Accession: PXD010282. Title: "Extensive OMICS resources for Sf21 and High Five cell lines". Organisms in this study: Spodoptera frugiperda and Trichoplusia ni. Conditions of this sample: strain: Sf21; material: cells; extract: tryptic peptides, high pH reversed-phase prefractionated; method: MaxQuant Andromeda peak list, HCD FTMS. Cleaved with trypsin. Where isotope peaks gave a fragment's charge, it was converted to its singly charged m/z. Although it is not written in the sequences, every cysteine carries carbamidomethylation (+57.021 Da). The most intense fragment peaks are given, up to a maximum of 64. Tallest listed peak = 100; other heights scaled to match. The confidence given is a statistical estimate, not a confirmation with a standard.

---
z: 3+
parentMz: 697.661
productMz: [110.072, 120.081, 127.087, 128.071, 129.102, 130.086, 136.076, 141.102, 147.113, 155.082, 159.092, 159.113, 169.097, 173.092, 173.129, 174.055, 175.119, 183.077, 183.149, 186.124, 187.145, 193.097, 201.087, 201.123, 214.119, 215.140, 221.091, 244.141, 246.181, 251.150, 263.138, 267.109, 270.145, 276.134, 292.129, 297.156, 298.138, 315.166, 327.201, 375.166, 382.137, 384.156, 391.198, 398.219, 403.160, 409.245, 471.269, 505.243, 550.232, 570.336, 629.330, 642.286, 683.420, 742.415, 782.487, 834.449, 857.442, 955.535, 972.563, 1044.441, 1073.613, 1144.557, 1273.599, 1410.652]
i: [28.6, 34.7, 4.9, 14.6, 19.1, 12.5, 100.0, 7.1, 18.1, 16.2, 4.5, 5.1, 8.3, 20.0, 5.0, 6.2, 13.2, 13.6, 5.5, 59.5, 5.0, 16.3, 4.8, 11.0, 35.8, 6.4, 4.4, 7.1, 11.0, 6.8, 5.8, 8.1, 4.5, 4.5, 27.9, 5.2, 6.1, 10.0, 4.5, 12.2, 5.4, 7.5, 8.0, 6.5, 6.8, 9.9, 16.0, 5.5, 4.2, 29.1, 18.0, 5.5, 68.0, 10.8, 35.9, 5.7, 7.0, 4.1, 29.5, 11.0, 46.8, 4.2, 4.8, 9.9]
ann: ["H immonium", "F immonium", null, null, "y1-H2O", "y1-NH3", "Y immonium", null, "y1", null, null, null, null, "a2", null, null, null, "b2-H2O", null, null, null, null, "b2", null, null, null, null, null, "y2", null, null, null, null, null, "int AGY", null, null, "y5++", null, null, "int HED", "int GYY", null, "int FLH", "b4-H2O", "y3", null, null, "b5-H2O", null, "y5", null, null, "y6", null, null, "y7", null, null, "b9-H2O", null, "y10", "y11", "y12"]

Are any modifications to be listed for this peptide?
No modification to report.

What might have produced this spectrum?
* EAGYFLHEDATDLGYYVK [0.99]

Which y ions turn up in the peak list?
y1, y2, y3, y5, y6, y7, y10, y11 and y12.